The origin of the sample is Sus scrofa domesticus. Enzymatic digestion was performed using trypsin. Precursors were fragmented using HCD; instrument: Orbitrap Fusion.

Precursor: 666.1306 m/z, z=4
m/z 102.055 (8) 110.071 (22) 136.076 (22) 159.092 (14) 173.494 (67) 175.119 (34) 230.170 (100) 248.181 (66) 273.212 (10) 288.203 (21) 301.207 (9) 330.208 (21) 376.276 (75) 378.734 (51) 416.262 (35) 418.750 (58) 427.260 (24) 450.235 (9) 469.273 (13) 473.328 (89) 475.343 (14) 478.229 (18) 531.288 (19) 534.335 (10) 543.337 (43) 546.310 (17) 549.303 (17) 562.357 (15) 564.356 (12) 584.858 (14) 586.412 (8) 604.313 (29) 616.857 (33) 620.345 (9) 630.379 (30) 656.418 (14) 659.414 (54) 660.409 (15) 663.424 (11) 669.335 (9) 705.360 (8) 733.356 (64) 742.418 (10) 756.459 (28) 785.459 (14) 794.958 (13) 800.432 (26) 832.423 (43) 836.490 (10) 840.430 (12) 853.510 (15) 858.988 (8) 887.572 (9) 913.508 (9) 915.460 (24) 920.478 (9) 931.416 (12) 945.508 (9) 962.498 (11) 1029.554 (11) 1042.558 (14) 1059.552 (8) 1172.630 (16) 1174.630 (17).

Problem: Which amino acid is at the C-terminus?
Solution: K = lysine.

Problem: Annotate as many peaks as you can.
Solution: 230.17 whole tag; 376.28 y1; 418.75 y5-17(2+); 659.41 y3; 378.73 y4(2+); 543.34 b6(2+); 616.86 b7(2+); 756.46 y4; 427.26 y5(2+); 330.21 y3(2+); 478.23 PPGPE internal; 562.36 y2; 853.51 y5; 159.09 imm W; 742.42 b10(2+); 836.49 y5-17; 534.34 b6-18(2+); 887.57 b4; 102.06 imm E

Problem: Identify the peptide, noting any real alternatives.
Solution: (tmt)-K(tmt)AQTPTM(ox)PPGPEVPPPWK(tmt) [0.98]
Further peaks fit a co-eluting peptide: (tmt)-ALELEQELR (2+), giving 175.12 y1; 288.20 y2; 656.42 b4; 785.46 b5; 1029.55 y8; 1042.56 b7